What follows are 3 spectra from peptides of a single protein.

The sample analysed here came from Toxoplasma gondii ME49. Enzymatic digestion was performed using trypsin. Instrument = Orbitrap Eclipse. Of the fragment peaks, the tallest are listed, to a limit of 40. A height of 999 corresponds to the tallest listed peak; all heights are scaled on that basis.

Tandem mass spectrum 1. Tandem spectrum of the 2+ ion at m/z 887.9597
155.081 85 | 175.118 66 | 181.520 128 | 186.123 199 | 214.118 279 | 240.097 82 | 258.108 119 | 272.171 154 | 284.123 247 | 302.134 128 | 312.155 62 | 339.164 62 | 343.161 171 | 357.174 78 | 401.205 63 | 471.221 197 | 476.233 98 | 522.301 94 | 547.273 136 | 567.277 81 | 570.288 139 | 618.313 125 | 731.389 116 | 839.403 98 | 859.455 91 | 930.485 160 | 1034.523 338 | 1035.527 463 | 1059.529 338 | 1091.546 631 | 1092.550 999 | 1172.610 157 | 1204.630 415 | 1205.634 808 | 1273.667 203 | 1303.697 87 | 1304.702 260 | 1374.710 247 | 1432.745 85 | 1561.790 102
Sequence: ATEVTTLEAQLAAAEEK (0.99)
Identified fragments:
155.08	b2-H2O
284.12	b3-H2O
302.13	b3
401.21	b4
476.23	y4
547.27	y5
618.31	y6
731.39	y7
859.46	y8
930.49	y9
1059.53	y10
1172.61	y11
1273.67	y12
1374.71	y13
Another precursor seems to contribute: NVEQVLGPVNSDVFTR/2 at m/z 887.46, with y1 175.12, b2 214.12, b3 343.16, b4 471.22, y4 522.30, b5 570.29, y9 1034.52, y10 1091.55, y11 1204.63, y12 1303.70

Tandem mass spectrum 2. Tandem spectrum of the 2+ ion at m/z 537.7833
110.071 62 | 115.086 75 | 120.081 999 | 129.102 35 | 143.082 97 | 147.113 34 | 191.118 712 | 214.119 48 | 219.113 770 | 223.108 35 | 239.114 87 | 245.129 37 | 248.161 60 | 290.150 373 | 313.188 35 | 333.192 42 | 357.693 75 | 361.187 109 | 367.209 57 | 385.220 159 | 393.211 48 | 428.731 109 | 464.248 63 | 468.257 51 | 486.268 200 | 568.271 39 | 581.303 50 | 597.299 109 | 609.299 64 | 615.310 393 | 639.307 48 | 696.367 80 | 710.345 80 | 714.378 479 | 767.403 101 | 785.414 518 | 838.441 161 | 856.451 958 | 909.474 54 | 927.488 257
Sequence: FAAAVETHTK (0.99)
Identified fragments:
110.07	imm(H)
115.09	int. AA-CO
120.08	imm(F)
129.10	y1-H2O
143.08	int. AA
147.11	y1
191.12	a2
214.12	int. AAA
219.11	b2
239.11	int. TH
248.16	y2
290.15	b3
313.19	int. AAAV
333.19	a4
357.69	y6++
361.19	b4
367.21	y3-H2O
385.22	y3
393.21	y7++
428.73	y8++
464.25	y9++
468.26	y4-H2O
486.27	y4
597.30	y5-H2O
615.31	y5
696.37	y6-H2O
714.38	y6
767.40	y7-H2O
785.41	y7
838.44	y8-H2O
856.45	y8
909.47	y9-H2O
927.49	y9

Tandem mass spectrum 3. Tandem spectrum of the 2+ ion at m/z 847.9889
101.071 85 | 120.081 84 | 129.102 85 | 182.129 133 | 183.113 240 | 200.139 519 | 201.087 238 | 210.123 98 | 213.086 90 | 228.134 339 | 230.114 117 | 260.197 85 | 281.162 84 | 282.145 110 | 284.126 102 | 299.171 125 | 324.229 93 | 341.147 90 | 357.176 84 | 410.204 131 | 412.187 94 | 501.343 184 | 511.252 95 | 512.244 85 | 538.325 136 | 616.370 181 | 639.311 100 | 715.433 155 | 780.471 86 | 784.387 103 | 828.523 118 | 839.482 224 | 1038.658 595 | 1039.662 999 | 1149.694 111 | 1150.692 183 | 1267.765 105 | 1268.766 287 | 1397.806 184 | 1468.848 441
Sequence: QVAETQPLLVDLQLK (0.99)
Identified fragments:
101.07	a1
129.10	y1-H2O
200.14	a2
201.09	int. AE
210.12	b2-H2O
228.13	b2
230.11	int. TQ
260.20	y2
281.16	b3-H2O
282.15	b3-NH3
299.17	b3
324.23	int. PLL
357.18	int. DLQ
410.20	b4-H2O
501.34	y4
511.25	b5-H2O
512.24	b5-NH3
538.33	int. PLLVD
616.37	y5
639.31	b6-H2O
715.43	y6
828.52	y7
839.48	p-NH3++
1038.66	y9
1149.69	y10-NH3
1267.77	y11

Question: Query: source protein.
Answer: Uncharacterized protein (TGME49_265840, S8G7H9).

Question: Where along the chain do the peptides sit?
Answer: ATEVTTLEAQLAAAEEK (417-433), FAAAVETHTK (633-642), QVAETQPLLVDLQLK (793-807).

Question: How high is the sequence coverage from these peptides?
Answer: They cover 42 of 1338 residues (3%).